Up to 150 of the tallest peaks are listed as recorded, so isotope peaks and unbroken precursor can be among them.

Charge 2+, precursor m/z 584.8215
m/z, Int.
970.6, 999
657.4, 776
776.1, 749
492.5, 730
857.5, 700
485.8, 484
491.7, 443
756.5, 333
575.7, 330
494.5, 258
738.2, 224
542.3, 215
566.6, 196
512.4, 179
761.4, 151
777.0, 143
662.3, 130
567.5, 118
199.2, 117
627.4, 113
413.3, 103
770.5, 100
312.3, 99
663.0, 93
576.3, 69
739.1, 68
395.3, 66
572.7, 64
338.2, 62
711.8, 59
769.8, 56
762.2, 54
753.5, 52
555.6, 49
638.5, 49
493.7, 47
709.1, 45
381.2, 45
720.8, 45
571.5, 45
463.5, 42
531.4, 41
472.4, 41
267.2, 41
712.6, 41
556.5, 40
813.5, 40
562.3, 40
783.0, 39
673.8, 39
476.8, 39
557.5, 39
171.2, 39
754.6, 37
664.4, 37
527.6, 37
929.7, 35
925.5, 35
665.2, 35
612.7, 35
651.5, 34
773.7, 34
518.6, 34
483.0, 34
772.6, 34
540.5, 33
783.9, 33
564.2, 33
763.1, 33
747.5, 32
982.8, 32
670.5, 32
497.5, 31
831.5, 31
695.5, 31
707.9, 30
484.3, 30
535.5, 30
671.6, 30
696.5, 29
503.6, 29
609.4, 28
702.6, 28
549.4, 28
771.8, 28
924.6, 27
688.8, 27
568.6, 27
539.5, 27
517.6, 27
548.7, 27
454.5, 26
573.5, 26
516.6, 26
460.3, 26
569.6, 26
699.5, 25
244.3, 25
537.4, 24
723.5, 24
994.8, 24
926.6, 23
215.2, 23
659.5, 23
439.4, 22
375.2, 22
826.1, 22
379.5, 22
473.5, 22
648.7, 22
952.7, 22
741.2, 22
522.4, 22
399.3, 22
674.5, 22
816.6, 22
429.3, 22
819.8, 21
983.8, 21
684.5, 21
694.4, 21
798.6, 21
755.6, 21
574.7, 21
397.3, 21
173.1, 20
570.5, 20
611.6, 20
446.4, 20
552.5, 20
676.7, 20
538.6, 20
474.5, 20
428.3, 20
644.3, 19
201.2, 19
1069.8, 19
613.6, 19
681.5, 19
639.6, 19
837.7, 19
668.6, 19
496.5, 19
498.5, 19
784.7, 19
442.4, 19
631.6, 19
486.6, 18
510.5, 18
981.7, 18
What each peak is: 970.6 -> y8+, 657.4 -> y5+, 857.5 -> y7+, 485.8 -> y8++, 756.5 -> y6+, 575.7 -> precursor-H2O++, 494.5 -> b5-H2O+, 542.3 -> y4+, 512.4 -> b5+, 199.2 -> b2+, 627.4 -> b6+, 413.3 -> b4+, 312.3 -> b3+, 395.3 -> b4-H2O+, 338.2 -> y2+, 813.5 -> b8-H2O+, 831.5 -> b8+, 609.4 -> b6-H2O+, 684.5 -> b7+
Peptide: VVITVDGFYR
Estimated confidence: near certain
Formula: C55H85N13O15
Calculated mass: 1167.6288 Da
Error: -0.3 ppm
Share of listed intensity explained: 43%
Cleavages seen: 7 of 9
Order taken from the database: Y9-R10

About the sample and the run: Proteins were cut into peptides with trypsin. Setup: LTQ Orbitrap Velos, CID. Low-resolution MS/MS; allow 0.5 m/z on fragment masses.